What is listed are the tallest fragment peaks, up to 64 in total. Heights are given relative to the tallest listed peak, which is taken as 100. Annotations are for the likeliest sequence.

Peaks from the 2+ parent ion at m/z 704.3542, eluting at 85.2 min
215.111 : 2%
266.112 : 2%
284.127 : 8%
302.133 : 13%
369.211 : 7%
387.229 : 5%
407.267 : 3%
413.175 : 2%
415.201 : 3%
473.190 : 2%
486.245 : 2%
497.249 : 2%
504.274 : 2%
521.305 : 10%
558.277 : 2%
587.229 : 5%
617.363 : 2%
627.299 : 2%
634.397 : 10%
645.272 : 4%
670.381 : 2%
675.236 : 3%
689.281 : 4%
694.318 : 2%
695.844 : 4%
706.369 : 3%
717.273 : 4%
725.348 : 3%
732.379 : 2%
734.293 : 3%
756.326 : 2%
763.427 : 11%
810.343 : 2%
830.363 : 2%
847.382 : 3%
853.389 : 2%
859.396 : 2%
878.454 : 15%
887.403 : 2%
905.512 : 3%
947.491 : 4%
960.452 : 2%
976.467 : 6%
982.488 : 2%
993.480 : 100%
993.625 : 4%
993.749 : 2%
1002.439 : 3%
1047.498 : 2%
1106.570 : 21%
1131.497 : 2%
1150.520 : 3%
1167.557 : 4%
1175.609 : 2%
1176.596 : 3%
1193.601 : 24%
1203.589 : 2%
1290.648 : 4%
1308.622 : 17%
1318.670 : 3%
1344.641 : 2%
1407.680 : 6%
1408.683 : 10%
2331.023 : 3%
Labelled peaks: 407.267 is y3 +FLK, 521.305 is y4 +N, 634.397 is y5 +I, 763.427 is y6 +E, 878.454 is y7 +D, 993.480 is y8 +N[Deamidated], 497.249 is y8(2+), 1106.570 is y9 +L, 1193.601 is y10 +S, 1308.622 is y11 +D, 302.133 is b3 +VDS, 645.272 is b6 +LN[Deamidated]D, 887.403 is b8 +EI, 504.274 is y4-NH3, 617.363 is y5-NH3, 976.467 is y8-NH3, 1175.609 is y10-H2O, 1176.596 is y10-NH3, 284.127 is b3-H2O, 1131.497 is b10-NH3, 859.396 is a8, 695.844 is prec-NH3(2+), 473.190 is internal LN[Deamidated]DE
Candidate: VDSLN[Deamidated]DEINFLK
Reliability: confident
Mods: deamidation on N5; Theoretical neutral mass: 1406.6929 Da; Precursor mass error: +0.7 ppm; Share of listed intensity explained: 68%; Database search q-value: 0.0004; Source protein: Keratin, type II cytoskeletal 4 (KRT4, P19013); Protein positions: 262-273; Taxon: Homo sapiens; Measured neutral mass: 1406.694 Da; Residues the ladder does not order: F10-K12

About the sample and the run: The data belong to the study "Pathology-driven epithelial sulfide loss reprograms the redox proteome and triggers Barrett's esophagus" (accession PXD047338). The sample was taken from Homo sapiens. Biopsies lysed in HEN buffer with NBF-Cl; persulfidated proteins enriched (dimedone-based switch) or total proteome after methanol/chloroform precipitation; trypsin digestion, HLB desalting; nanoLC C18 gradient, timsTOF Pro 2 PASEF DDA; PEAKS Online. The sample: material: esophageal biopsy. The peptides result from digestion with trypsin. The mass spectrometer used for acquisition was timsTOF Pro 2.